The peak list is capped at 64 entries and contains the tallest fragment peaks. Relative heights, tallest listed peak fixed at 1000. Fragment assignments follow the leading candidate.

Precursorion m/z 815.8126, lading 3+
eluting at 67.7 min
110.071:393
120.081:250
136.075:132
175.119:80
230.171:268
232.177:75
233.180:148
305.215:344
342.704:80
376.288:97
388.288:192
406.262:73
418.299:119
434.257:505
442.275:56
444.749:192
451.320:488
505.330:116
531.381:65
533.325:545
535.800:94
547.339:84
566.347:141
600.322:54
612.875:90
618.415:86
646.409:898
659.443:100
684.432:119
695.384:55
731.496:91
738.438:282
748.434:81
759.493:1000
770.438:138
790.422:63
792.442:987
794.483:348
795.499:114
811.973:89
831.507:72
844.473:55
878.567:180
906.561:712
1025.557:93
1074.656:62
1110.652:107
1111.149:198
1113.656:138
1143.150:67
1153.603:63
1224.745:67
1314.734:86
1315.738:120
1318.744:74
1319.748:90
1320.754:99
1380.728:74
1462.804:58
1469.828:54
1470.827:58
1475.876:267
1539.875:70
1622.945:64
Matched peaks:
m/z 451.32: y1
m/z 566.35: y2
m/z 695.38: y3
m/z 792.44: y4
m/z 1224.75: y5
m/z 612.88: y5++
m/z 1539.88: y8
m/z 770.44: y8++
m/z 434.26: b1
m/z 533.33: b2
m/z 646.41: b3
m/z 759.49: b4
m/z 906.56: b5
m/z 1074.66: b7
m/z 1475.88: y8-CH4SO
m/z 738.44: y8-CH4SO++
m/z 1622.95: y9-CH4SO
m/z 406.26: a1
m/z 505.33: a2
m/z 618.42: a3
m/z 731.50: a4
m/z 878.57: a5
m/z 794.48: precursor-CH4SO+++
m/z 748.43: int(PAM[Oxidation]K[TMTpro])
m/z 120.08: F immonium
m/z 305.22: whole tag
Peptide call: [TMTpro]-EVLLFPAM[Oxidation]K[TMTpro]PEDK[TMTpro], confident
Chemical formula: C94[13C]21H188N18[15N]6O30S
Calculated mass: 2444.4171 Da
Protein match: Lysine--tRNA ligase (KARS1, Q15046)
Protein positions: 566-578
Taxon: Homo sapiens
Observed mass: 2444.416 Da
Order not shown by the fragments: P6-A7

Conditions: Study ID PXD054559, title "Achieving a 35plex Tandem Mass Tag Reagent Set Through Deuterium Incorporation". Taxon: Homo sapiens. Conditions of this sample: material: cells. Cleaved with trypsin. The spectra were recorded with HCD fragmentation.